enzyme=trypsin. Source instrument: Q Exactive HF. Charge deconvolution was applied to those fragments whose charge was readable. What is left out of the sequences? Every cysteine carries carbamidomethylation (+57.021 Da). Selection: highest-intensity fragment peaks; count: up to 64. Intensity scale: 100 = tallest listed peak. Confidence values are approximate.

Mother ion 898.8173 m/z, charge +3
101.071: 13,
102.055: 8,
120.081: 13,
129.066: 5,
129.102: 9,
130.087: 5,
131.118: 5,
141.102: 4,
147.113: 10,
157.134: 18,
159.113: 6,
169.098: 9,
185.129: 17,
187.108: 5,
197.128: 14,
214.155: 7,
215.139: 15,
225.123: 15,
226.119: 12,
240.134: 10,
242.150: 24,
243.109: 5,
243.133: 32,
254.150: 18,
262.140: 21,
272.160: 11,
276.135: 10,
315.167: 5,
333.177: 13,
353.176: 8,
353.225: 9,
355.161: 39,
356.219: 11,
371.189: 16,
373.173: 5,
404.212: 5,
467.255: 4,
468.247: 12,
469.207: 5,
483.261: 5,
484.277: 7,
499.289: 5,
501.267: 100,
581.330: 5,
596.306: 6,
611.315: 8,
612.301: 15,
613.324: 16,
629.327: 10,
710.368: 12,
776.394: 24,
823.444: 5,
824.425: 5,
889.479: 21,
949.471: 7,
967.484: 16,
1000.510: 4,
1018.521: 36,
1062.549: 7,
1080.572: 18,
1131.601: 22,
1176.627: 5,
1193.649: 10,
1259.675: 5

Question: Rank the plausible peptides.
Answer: ALSVQNPQELIELQIELFQPAADK (confidence 0.99)

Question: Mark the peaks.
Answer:
101.071 → Q immonium
102.055 → E immonium
120.081 → F immonium
129.102 → y1-H2O
130.087 → y1-NH3
141.102 → internal PA-CO
147.113 → y1
157.134 → a2
159.113 → internal SV-CO
169.098 → internal PA
185.129 → b2
187.108 → internal SV
214.155 → internal LQ-CO
215.139 → internal EL-CO
225.123 → internal EL-H2O
226.119 → internal PQ
240.134 → internal PAA
242.150 → internal LQ
243.109 → internal QN
243.133 → internal EL
254.150 → b3-H2O
262.140 → y2
272.160 → b3
276.135 → internal FQ
315.167 → y6²⁺
333.177 → y3
355.161 → internal PQE
356.219 → internal ELI
404.212 → y4
468.247 → internal PQEL
469.207 → internal NPQE
483.261 → y5-H2O
484.277 → internal QELI
499.289 → b5
501.267 → y5
581.330 → internal PQELI
596.306 → b6-NH3
611.315 → y6-H2O
612.301 → y6-NH3
613.324 → b6
629.327 → y6
710.368 → internal PQELIE
776.394 → y7
889.479 → y8
949.471 → b9-H2O
967.484 → b9
1000.510 → y9-H2O
1018.521 → y9
1062.549 → b10-H2O
1080.572 → b10
1131.601 → y10
1176.627 → b11-NH3
1193.649 → b11
1259.675 → y11

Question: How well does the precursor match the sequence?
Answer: A theoretical m/z of 898.8165 puts the error at +0.9 ppm.

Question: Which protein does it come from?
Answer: Phasin (phaP2, Q7WXD2), residues 56 to 79.

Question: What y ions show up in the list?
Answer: y1, y2, y3, y4, y5, y6, y7, y8, y9, y10 and y11.